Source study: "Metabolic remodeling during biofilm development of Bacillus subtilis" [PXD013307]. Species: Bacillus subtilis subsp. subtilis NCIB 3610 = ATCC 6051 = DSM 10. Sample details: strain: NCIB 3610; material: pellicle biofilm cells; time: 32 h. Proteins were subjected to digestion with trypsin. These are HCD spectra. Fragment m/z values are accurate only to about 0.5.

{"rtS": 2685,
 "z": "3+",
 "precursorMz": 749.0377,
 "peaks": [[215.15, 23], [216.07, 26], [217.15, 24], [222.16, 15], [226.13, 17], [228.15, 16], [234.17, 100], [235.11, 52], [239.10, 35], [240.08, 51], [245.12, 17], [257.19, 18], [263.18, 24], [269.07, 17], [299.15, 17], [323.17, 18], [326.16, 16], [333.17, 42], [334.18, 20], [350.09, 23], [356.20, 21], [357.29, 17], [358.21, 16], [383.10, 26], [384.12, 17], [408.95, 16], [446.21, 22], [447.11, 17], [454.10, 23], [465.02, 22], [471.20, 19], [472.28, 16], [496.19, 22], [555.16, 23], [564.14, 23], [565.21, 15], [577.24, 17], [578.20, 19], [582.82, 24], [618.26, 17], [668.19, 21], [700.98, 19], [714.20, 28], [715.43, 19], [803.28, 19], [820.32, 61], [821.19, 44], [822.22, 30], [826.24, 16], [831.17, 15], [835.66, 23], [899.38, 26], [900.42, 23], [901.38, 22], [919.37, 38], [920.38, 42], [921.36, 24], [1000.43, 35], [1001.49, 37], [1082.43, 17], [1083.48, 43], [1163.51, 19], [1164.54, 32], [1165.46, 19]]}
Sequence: KQVDFSDVYYTANHMIVSK
P(correct): 0.99
Close rivals: none found
PTMs: none
Bonds covered: 14 of 18
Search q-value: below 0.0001
Protein's organism: Bacillus subtilis
Measured neutral mass: 2244.091 Da
Residues whose order the peaks leave open: K1-Q2, S6-D7, A12-N13, S18-K19
Matched peaks:
m/z 216.07: y2-H2O+
m/z 234.17: y2+
m/z 239.10: b2-H2O+
m/z 240.08: b2-NH3+
m/z 257.19: b2+
m/z 333.17: y3+
m/z 356.20: b3+
m/z 446.21: y4+
m/z 471.20: b4+
m/z 577.24: y5+
m/z 618.26: b5+
m/z 714.20: y6+
m/z 803.28: b7-NH3+
m/z 820.32: b7+
m/z 899.38: y8+
m/z 919.37: b8+
m/z 1000.43: y9+
m/z 1082.43: b9+
m/z 1163.51: y10+